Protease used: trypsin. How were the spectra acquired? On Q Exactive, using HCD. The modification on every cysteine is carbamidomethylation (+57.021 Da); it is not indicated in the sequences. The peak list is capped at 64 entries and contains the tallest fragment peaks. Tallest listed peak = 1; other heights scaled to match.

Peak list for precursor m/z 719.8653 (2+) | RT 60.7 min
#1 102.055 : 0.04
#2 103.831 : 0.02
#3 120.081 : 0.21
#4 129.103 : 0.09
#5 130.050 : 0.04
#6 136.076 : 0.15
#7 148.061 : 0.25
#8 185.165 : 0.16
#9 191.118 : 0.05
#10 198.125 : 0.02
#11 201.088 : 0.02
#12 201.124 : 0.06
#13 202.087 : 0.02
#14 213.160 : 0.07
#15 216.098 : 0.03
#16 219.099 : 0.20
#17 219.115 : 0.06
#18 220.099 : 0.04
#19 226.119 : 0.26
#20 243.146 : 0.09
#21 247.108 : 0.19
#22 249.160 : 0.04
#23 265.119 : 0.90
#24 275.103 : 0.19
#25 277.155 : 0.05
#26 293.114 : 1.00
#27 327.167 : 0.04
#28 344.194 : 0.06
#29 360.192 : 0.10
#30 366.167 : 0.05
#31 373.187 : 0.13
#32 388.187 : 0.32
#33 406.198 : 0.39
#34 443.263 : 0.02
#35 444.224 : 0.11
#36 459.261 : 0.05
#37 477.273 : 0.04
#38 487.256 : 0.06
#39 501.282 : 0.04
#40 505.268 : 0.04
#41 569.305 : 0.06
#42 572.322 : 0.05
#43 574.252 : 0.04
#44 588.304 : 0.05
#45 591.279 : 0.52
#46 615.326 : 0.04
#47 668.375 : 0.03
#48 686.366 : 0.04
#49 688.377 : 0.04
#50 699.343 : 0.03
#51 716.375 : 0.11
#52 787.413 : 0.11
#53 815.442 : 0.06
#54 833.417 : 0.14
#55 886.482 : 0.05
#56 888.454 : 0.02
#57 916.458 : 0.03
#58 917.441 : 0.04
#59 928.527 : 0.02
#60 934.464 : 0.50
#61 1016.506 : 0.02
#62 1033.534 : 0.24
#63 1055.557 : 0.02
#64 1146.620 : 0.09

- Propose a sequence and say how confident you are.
  EYLVTNKPQFAE (prob. 99%)

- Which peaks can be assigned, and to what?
  293.114 = b(2), 265.119 = a(2), 591.279 = y(5), 934.464 = y(8), 406.198 = b(3), 388.187 = b(3)-H2O, 226.119 = int(PQ), 148.061 = y(1), 1033.534 = y(9), 120.081 = immonium F, 219.099 = y(2), 275.103 = b(2)-H2O, 185.165 = int(LV-CO), 136.076 = immonium Y, 833.417 = y(7), 373.187 = int(PQF), 444.224 = int(PQFA), 360.192 = y(6)(2+), 243.146 = int(NK), 1146.620 = y(10), 213.160 = int(LV), 219.115 = int(FA), 344.194 = int(TNK), 487.256 = b(4)-H2O, 201.124 = int(VT), 588.304 = b(5)-H2O, 277.155 = int(YL), 191.118 = int(FA-CO), 366.167 = y(3), 477.273 = a(4), 574.252 = y(5)-NH3, 501.282 = int(KPQF), 505.268 = b(4), 102.055 = a(1), 917.441 = y(8)-NH3, 249.160 = int(YL-CO), 130.050 = y(1)-H2O, 916.458 = y(8)-H2O, 216.098 = int(TN), 443.263 = int(VTNK), 1016.506 = y(9)-NH3, 1055.557 = b(9)-H2O, 201.088 = y(2)-H2O, 198.125 = int(PQ-CO)

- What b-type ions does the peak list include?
  b2, b3 and b4.